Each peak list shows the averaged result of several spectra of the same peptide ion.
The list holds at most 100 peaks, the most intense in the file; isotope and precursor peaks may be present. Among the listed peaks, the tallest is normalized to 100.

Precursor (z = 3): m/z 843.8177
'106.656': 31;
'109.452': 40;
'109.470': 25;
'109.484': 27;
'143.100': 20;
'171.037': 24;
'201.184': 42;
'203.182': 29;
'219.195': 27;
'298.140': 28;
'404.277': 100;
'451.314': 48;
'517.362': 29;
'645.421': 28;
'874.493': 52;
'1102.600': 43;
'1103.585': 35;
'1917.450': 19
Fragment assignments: int PAE (298.140) | b1 (404.277) | y1 (451.314) | b2 (517.362) | b3 (645.421) | b5 (874.493) | b7 (1102.600) | b7 M+1 (1103.585)
Best candidate: (+304.21)-VLQNDIDLLNPPAELEK(+304.21)
Confidence: good
Modified residues: an iTRAQ 8-plex tag on the N-terminus and an iTRAQ 8-plex tag on K17; Chemical formula: C99[13C]14H189N27[15N]2O35; Cleavages seen: 6 of 16; Stretches of unproven order: N4-D5, I6-D7, L8-E16

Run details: The sample originates from Arabidopsis thaliana. Which fragmentation method? HCD.